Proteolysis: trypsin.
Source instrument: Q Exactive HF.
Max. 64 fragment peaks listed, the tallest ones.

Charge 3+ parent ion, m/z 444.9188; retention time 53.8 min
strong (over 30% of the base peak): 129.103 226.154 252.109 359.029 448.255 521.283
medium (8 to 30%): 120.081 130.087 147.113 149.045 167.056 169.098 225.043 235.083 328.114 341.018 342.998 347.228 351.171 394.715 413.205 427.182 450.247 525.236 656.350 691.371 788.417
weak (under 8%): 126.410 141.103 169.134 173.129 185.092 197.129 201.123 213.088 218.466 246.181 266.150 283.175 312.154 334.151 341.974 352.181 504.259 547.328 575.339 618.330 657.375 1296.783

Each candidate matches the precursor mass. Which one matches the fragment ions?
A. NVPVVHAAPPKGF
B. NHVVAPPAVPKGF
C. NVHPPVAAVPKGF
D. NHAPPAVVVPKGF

B, namely NHVVAPPAVPKGF.

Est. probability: 0.99
Annotated peaks:
y4: 448.255
y5: 547.328
b2: 252.109
b3: 351.171
b4: 450.247
b5: 521.283
b6: 618.330
b2-NH3: 235.083
b3-NH3: 334.151
b5-NH3: 504.259
b12-H2O^2+: 575.339
int APP: 266.150
int PKG: 283.175
imm F: 120.081